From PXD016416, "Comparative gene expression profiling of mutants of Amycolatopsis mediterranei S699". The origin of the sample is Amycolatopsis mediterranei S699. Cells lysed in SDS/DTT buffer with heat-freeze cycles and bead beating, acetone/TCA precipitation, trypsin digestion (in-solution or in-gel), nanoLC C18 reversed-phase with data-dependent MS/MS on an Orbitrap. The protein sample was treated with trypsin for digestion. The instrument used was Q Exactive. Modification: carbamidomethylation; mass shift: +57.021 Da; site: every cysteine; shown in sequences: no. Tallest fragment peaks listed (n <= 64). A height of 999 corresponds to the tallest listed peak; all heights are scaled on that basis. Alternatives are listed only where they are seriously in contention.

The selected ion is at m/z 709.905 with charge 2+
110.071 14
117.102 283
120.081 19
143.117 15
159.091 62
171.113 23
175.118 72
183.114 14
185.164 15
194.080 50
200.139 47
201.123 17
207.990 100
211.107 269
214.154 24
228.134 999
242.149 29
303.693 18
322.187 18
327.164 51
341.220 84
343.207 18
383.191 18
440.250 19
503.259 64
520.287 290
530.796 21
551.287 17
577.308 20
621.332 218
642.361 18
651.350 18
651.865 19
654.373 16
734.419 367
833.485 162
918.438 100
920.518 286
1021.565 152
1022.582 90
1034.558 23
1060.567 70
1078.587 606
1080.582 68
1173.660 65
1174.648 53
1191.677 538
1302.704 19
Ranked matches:
1. VQIGTSVLTPTFR [high, 99%]
Chemical formula: C64H107N17O19
Explained intensity: 82%
Backbone bonds with an ion: 10 of 12
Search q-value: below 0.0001
From protein: F420-dependent glucose-6-phosphate dehydrogenase (fgd, A0A9R0NWI9)
Location: 66-78
Species: Amycolatopsis mediterranei
Peak annotations:
- 120.081: imm F
- 143.117: int. IG-CO
- 171.113: int. IG
- 175.118: y(1)
- 200.139: a(2)
- 211.107: b(2)-NH3
- 214.154: int. QI-CO
- 228.134: b(2)
- 242.149: int. QI
- 322.187: y(2)
- 341.220: b(3)
- 503.259: y(4)-NH3
- 520.287: y(4)
- 530.796: y(10)-H2O²⁺
- 621.332: y(5)
- 734.419: y(6)
- 833.485: y(7)
- 920.518: y(8)
- 1021.565: y(9)
- 1060.567: y(10)-H2O
- 1078.587: y(10)
- 1080.582: b(11)-NH3
- 1173.660: y(11)-H2O
- 1174.648: y(11)-NH3
- 1191.677: y(11)
- 1302.704: y(12)-NH3